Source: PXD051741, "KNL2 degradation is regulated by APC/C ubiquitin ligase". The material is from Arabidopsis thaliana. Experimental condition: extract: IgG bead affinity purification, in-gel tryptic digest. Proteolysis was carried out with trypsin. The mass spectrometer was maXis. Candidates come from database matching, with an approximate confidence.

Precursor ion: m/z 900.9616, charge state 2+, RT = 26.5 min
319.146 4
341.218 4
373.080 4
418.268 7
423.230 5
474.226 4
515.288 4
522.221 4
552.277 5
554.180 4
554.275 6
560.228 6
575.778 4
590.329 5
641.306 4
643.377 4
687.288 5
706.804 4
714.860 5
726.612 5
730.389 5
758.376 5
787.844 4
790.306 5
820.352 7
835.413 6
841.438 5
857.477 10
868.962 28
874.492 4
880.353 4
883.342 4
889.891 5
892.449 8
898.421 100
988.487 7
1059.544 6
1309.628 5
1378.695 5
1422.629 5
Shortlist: {"TAIHEVM[Oxidation]EQQTVSIAK": 0.90}
Modifications: oxidation on M7
Elemental formula: C76H129N21O27S
Mass error: -0.1 ppm
Bonds covered: 5 of 15
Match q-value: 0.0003
Observed mass: 1799.909 Da
Assigned peaks: 418.268 is y_4, 423.230 is b_4, 552.277 is b_5, 758.376 is y_13++, 841.438 is y_15-H2O++, 857.477 is y_8-NH3, 868.962 is precursor-CH4SO++, 874.492 is y_8, 892.449 is precursor-NH3++, 1378.695 is y_12